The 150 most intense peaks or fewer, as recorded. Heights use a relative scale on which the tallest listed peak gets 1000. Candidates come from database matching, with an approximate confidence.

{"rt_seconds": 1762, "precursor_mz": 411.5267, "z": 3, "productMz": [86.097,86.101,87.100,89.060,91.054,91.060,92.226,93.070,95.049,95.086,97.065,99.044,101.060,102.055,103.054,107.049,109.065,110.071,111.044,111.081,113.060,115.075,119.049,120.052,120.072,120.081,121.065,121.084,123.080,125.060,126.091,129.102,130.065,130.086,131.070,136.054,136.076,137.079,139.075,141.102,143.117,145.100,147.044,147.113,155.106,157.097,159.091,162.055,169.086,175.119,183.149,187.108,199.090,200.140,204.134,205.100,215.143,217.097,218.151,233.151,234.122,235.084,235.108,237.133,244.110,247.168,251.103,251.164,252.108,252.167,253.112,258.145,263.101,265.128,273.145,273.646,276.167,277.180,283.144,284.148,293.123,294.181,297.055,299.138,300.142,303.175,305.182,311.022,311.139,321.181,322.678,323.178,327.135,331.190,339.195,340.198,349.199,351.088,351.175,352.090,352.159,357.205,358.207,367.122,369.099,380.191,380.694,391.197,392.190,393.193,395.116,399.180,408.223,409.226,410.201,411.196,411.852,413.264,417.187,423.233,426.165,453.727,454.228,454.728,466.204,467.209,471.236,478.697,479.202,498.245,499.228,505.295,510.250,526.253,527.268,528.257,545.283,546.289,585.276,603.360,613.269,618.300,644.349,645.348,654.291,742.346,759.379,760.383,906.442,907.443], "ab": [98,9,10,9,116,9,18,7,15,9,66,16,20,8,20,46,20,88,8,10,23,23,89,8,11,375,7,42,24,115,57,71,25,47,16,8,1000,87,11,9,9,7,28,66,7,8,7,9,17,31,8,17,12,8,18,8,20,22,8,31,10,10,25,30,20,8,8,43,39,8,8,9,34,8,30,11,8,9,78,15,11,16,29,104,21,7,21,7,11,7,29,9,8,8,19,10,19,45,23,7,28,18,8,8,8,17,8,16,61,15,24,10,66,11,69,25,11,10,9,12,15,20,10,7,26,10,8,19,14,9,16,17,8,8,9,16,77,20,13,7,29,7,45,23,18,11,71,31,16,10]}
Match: YYFDVHNFK
Match confidence: 90%
Formula: C61H77N13O15 | Calculated mass: 1231.5662 Da | Bonds covered: 7 of 8 | Protein match: Larval serum protein 2 (Lsp2, Q24388) | Organism: Drosophila melanogaster | Peptide ends: one end was not made by the enzyme | Order taken from the database: none
Matched peaks:
| m/z | ion |
|---|---|
| 136.076 | immonium Y |
| 120.081 | immonium F |
| 299.138 | a2 |
| 110.071 | immonium H |
| 137.079 | immonium Y+i |
| 283.144 | int YF-28 |
| 545.283 | y4 |
| 129.102 | y1-18 |
| 759.379 | y6 |
| 147.113 | y1 |
| 408.223 | y3 |
| 130.086 | y1-17 |
| 644.349 | y5 |
| 121.084 | immonium F+i |
| 252.108 | int HN |
| 263.101 | int FD |
| 760.383 | y6+i |
| 273.145 | y4^2 |
| 237.133 | int VH |
| 322.678 | y5^2 |
| 352.159 | int DVH |
| 466.204 | int DVHN |
| 235.108 | int FD-28 |
| 645.348 | y5+i |
| 351.175 | int VHN |
| 300.142 | a2+i |
| 546.289 | y4+i |
| 453.727 | y7^2 |
| 380.191 | y6^2 |
| 906.442 | y7 |
| 391.197 | y3-17 |
| 294.181 | y2 |
| 528.257 | y4-17 |
| 499.228 | int FDVH |
| 426.165 | int YFD |
| 284.148 | int YF-28+i |
| 311.139 | int YF |
| 273.646 | y4^2+i |
| 742.346 | y6-17 |
| 409.226 | y3+i |
| 454.228 | y7^2+i |
| 399.180 | int HNF |
| 907.443 | y7+i |
| 467.209 | int DVHN+i |
| 498.245 | int VHNF |
| 323.178 | y5^2+i |
| 527.268 | y4-18 |
| 380.694 | y6^2+i |
| 526.253 | y8-18^2 |
| 276.167 | y2-18 |
| 327.135 | b2 |
| 253.112 | int HN+i |
| 454.728 | y7^2+2i |

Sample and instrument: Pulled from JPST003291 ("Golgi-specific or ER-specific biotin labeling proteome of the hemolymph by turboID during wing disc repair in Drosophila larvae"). The sample material stems from Drosophila melanogaster. Sample conditions: material: larval hemolymph; genotype: fat body Mgat2-V5-TurboID (Golgi-targeted); treatment: wing disc ablation. Cleaved with trypsin. Spectra were acquired by HCD fragmentation; the instrument was Q Exactive.